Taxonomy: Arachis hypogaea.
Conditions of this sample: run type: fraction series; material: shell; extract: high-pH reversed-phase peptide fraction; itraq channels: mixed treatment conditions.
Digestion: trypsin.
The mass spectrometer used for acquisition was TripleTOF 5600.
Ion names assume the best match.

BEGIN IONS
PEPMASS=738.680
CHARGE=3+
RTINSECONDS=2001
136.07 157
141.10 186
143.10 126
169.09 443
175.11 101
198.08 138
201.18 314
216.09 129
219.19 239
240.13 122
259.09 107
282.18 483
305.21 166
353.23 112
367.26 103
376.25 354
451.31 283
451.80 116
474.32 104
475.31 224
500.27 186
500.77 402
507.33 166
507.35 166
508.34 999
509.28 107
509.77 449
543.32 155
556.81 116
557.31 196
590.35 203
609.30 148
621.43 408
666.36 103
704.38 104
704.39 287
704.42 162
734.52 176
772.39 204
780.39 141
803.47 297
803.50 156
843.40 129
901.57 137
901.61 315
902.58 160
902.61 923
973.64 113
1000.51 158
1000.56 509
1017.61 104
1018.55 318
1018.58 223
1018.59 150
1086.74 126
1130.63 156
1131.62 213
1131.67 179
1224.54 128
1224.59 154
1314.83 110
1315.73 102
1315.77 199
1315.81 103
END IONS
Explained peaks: {"y5": 609.30, "y7": 843.40, "b4": 780.39, "b8": 1224.54}
Putative peptide: (+304.21)-TMENVDDDFAYETFGR (fairly high)
Chemical formula: C89[13C]7H140N23[15N]O34S | Theoretical neutral mass: 2212.9890 Da | Backbone bonds with an ion: 4 of 15 | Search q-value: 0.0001 | Residues the ladder does not order: T1-N4, V5-D8, A10-Y11, E12-R16